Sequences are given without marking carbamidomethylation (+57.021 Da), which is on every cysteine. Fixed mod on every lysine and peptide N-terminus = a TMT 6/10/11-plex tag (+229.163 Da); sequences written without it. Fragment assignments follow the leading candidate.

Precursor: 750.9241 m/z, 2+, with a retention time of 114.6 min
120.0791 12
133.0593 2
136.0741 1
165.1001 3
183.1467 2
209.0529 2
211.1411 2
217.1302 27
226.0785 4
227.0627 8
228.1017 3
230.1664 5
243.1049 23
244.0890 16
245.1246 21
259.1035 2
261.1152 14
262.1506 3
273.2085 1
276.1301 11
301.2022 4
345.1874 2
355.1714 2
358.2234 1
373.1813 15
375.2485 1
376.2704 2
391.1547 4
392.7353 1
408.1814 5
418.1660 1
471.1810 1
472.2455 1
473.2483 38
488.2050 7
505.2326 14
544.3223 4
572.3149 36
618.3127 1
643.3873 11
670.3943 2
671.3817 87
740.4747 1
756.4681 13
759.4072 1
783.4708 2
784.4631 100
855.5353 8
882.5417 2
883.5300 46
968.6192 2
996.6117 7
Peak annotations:
y1 +N	133.0593
y2 +Q	261.1152
y3 +F	408.1814
y4 +P	505.2326
y5 +I	618.3127
b1 +A	301.2022
b2 +G	358.2234
b3 +D	473.2483
b4 +V	572.3149
b5 +V	671.3817
b6 +L	784.4631
b7 +V	883.5300
b8 +I	996.6117
y2-H2O	243.1049
y2-NH3	244.0890
y3-NH3	391.1547
y4-NH3	488.2050
a1	273.2085
a4	544.3223
a5	643.3873
a6	756.4681
a7	855.5353
a8	968.6192
int. IP-CO	183.1467
int. IP	211.1411
int. PF-CO	217.1302
int. PF	245.1246
int. FQ	276.1301
int. PFQ	373.1813
imm(F)	120.0791
tag ion	230.1664
Top candidate: AGDVVLVIPFQN - 0.99
Monoisotopic mass: 1499.8551 Da | Precursor error: -14.3 ppm | Organism: Mus musculus

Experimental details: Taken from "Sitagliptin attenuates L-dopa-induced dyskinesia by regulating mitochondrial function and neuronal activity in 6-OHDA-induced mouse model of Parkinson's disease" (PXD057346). The sample analysed here came from Mus musculus. Enzyme used for proteolysis: trypsin. Spectra were acquired by HCD fragmentation; the instrument was Orbitrap Exploris 240.